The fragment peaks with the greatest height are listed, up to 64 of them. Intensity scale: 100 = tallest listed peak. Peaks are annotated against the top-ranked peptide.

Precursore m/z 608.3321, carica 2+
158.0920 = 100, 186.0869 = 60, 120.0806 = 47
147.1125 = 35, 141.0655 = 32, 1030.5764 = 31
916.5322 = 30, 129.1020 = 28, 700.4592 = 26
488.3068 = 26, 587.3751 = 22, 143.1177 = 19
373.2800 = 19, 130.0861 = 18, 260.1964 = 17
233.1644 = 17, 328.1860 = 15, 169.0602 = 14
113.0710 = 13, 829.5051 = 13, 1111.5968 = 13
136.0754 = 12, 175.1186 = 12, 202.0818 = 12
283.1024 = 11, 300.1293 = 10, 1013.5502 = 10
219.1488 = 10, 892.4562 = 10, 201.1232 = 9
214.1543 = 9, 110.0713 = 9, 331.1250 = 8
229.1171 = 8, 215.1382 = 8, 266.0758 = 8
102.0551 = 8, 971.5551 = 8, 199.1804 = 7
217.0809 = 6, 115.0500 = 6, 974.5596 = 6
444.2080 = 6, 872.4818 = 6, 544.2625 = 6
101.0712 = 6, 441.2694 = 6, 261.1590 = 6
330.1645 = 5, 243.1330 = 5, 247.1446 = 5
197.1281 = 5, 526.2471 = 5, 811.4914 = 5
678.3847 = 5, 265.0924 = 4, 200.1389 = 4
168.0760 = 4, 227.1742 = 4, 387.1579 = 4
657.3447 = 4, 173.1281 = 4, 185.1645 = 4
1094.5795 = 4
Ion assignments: 102.0551 (E immonium) | 129.1020 (y1-H2O) | 130.0861 (y1-NH3) | 147.1125 (y1) | 158.0920 (a2) | 168.0760 (b2-H2O) | 169.0602 (b2-NH3) | 186.0869 (b2) | 199.1804 (int LL-CO) | 201.1232 (int DL-CO) | 202.0818 (int NS) | 215.1382 (int EL-CO) | 217.0809 (int SE) | 227.1742 (int LL) | 229.1171 (int DL) | 243.1330 (int EL) | 260.1964 (y2) | 283.1024 (b3-NH3) | 300.1293 (b3) | 328.1860 (int LVD) | 330.1645 (int SEL) | 331.1250 (int NSE) | 373.2800 (y3) | 387.1579 (b4) | 441.2694 (int LVDL) | 444.2080 (int NSEL) | 488.3068 (y4) | 587.3751 (y5) | 700.4592 (y6) | 811.4914 (y7-H2O) | 829.5051 (y7) | 916.5322 (y8) | 1013.5502 (y9-NH3) | 1030.5764 (y9)
Assignment: NANSELVDLLK
How sure: high, 99%
Modifications: none | Calculated monoisotopic mass: 1214.6507 Da | Backbone bonds with an ion: 9 of 10 | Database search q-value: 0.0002

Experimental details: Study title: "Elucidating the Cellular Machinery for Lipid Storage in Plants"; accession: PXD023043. The biological source of the sample is Nicotiana benthamiana. Recorded for this sample: material: leaf GFP affinity capture eluate; extract: GFP-Trap pull-down, in-gel trypsin digest. Protease for the digest: trypsin. Note that the instrument was Q Exactive.